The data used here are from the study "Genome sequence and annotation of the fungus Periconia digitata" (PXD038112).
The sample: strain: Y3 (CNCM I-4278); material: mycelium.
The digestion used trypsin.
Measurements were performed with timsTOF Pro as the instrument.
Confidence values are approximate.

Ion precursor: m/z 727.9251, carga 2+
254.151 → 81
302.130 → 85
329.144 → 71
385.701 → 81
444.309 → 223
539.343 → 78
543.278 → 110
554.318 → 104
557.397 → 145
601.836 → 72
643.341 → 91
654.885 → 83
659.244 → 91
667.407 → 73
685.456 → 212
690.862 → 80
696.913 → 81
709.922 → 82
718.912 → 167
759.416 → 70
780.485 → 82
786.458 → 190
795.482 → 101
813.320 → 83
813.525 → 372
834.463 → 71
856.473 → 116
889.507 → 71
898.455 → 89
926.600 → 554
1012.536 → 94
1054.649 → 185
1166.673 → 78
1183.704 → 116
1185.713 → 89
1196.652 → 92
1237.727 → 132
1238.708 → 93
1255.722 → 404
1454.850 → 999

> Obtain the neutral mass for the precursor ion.
It is 1453.836 Da, since (m/z − 1.00728) × 2 gives that value.

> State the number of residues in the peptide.
Peptide length = 13 residues.

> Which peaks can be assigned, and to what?
mz,ion
444.309,y4
557.397,y5 +L
685.456,y6 +Q
813.525,y7 +Q
926.600,y8 +L
1054.649,y9 +Q
1183.704,y10 +E
898.455,b8
1166.673,y10-NH3
1237.727,y11-NH3
254.151,b3-H2O
718.912,parent-H2O^2
1454.850,parent
302.130,int TAE
329.144,int AEQ

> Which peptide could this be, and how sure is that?
VTAEQLQQLLALK
ID confidence: 0.99

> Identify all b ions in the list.
b8.

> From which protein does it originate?
Histidine biosynthesis trifunctional protein (PDIGIT_LOCUS12493, A0A9W4XYA3), residues 83 to 95.